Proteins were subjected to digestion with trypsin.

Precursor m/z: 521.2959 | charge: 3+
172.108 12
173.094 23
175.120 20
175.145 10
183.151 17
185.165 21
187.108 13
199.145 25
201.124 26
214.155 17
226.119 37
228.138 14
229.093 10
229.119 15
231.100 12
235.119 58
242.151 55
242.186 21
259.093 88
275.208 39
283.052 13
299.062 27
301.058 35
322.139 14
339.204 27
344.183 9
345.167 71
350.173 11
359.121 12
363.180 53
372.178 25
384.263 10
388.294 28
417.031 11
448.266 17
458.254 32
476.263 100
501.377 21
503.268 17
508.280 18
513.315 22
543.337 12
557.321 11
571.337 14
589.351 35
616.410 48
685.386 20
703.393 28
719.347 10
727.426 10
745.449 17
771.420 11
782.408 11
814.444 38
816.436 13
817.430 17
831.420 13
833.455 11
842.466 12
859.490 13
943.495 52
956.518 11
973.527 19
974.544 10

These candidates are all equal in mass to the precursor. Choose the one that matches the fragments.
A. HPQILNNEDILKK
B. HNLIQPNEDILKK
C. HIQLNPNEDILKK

A, i.e. HPQILNNEDILKK. Matched b and y ions by option: 13 for A, 8 for B and 8 for C.

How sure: 0.99
Peak annotations: int. DI-CO 201.124 | int. QI-CO 214.155 | int. PQ 226.119 | int. NN 229.093 | int. DI 229.119 | b2 235.119 | int. QI 242.151 | int. LK 242.186 | y2 275.208 | int. PQI 339.204 | b3-H2O 345.167 | int. NED 359.121 | b3 363.180 | y3 388.294 | a4 448.266 | b4-H2O 458.254 | b4 476.263 | y4 501.377 | b5-H2O 571.337 | b5 589.351 | y5 616.410 | b6-H2O 685.386 | b6 703.393 | y6-H2O 727.426 | y6 745.449 | b7 817.430 | y7-NH3 842.466 | y7 859.490 | y8-NH3 956.518 | y8 973.527